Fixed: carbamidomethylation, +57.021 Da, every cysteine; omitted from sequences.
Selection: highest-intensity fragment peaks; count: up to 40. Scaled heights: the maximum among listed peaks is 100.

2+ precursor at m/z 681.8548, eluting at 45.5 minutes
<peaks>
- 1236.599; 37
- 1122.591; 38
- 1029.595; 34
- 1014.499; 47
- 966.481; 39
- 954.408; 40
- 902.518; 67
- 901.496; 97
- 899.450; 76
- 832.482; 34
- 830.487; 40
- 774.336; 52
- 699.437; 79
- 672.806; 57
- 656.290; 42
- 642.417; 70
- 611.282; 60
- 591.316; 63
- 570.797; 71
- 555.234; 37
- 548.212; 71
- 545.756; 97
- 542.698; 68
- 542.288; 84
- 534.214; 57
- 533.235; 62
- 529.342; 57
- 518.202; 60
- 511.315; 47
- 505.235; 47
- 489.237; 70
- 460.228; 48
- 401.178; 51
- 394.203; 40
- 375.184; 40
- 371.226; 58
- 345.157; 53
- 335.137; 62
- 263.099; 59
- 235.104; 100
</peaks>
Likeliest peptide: DFAQAMGLPATLK - 0.99
Source protein: HipA-related phosphatidylinositol 3/4-kinase (CCNA_02821, A0A0H3CA27)
Position in protein: 249-261
Cleavage: one end was not made by the enzyme
Order not shown by the fragments: D1-F2, Q4-A5, P9-K13
Fragment assignments: a2 at 235.104, b2 at 263.099, y5-H2O at 511.315, y5 at 529.342, b5 at 533.235, y11-NH3++ at 542.288, y6 at 642.417, y7 at 699.437, y8 at 830.487, y10 at 1029.595

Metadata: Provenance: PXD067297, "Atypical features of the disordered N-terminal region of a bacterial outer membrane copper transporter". Derived from Caulobacter vibrioides NA1000. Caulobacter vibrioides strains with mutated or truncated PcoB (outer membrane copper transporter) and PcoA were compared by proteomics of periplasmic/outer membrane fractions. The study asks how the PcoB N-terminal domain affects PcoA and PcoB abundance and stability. Experimental condition: strain: NA1000; medium: PYE. Digestion was done with trypsin. The data come from timsTOF Pro.